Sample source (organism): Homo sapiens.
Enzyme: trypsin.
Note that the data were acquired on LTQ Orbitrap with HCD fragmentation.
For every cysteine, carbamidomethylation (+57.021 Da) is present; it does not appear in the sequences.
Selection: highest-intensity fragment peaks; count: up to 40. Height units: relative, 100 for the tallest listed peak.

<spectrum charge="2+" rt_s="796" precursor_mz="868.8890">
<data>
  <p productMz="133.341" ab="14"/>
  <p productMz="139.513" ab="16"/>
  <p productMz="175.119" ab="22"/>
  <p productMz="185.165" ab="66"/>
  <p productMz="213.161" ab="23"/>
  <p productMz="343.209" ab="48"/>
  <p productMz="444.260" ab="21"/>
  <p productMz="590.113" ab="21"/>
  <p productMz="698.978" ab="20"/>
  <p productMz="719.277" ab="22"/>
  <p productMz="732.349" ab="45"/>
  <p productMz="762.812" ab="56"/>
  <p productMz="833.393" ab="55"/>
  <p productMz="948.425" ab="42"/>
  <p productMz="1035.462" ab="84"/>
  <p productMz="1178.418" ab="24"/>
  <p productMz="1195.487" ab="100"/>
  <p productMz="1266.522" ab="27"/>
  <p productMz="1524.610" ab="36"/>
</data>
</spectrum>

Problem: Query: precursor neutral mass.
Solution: 1735.763 Da; that is (m/z − 1.00728) times 2.

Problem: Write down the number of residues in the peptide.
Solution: Residues: 18.

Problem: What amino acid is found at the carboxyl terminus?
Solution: Arginine (R)

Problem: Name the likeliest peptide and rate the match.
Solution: LVSGGGACSDTGACTPAR (prob. 99%)

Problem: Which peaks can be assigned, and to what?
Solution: 175.119: y1 | 343.209: y3 | 444.260: y4 | 732.349: y7 | 833.393: y8 | 948.425: y9 | 1035.462: y10 | 1195.487: y11 | 1266.522: y12 | 1524.610: y16 | 762.812: y16²⁺ | 213.161: b2 | 185.165: a2

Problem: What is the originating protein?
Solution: Protein Hook homolog 1 (HOOK1, Q9UJC3), residues 685 to 702.

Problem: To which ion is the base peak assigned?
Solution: The signal at m/z 1195.487 is annotated y11: the last 11 residues (CSDTGACTPAR), charge 1+.

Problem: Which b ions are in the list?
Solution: b2.